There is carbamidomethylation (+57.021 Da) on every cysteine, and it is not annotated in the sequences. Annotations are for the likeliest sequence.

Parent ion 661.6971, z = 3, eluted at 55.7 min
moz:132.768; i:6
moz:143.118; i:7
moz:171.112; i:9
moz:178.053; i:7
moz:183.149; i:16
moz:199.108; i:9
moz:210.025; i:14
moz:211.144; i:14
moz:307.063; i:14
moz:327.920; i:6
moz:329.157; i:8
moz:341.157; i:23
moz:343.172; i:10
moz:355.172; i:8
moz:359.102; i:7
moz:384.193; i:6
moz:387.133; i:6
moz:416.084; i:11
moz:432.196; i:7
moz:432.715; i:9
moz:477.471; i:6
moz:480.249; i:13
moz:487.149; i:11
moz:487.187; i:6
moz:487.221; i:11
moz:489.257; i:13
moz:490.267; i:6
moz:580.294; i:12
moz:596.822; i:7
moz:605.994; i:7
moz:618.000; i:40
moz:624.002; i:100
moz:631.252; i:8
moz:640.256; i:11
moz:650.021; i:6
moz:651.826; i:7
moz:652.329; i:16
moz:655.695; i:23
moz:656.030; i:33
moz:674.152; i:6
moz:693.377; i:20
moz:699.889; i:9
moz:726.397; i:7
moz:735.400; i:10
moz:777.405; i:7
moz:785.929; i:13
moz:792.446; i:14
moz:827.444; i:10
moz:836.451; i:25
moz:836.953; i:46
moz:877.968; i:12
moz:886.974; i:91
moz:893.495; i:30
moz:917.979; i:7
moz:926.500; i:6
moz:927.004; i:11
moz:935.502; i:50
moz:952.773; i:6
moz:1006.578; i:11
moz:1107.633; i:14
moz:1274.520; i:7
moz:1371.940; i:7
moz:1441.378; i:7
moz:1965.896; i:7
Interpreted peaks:
* 171.112 = internal PT-CO
* 183.149 = a_2
* 199.108 = internal PT
* 211.144 = b_2
* 480.249 = b_10-H2O 2+
* 489.257 = b_10 2+
* 580.294 = y_6
* 624.002 = y_19 3+
* 655.695 = prec-H2O 3+
* 656.030 = prec-H2O 3+ isotope
* 693.377 = y_7
* 699.889 = y_14 2+
* 726.397 = y_15-H2O 2+
* 735.400 = y_15 2+
* 785.929 = y_16 2+
* 792.446 = y_8
* 827.444 = y_17-H2O 2+
* 836.451 = y_17 2+
* 836.953 = y_17 2+ isotope
* 877.968 = y_18-H2O 2+
* 886.974 = y_18 2+
* 893.495 = y_9
* 926.500 = y_19-H2O 2+
* 927.004 = y_19-H2O 2+ isotope
* 935.502 = y_19 2+
* 1006.578 = y_10
* 1107.633 = y_11
Peptide call: IPTTTAGPHTITVISGTTSK
How sure: 0.99
Mods: none
Mass error: +0.5 ppm
Intensity explained: 64%
Backbone bonds with an ion: 12 of 19
From protein: IPT/TIG domain-containing protein (cbdbA294, A0A916KLT9)
Position in protein: 422-441
Taxon: Dehalococcoides mccartyi
Neutral mass: 1982.069 Da
Order not shown by the fragments: G7-H9, S15-K20

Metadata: The sample under study is from Dehalococcoides mccartyi CBDB1. Sample details: strain: CBDB1; material: cells; medium: carbonate-buffered synthetic medium with acetate, hydrogen and 1,2,3-trichlorobenzene. Enzyme used for proteolysis: trypsin.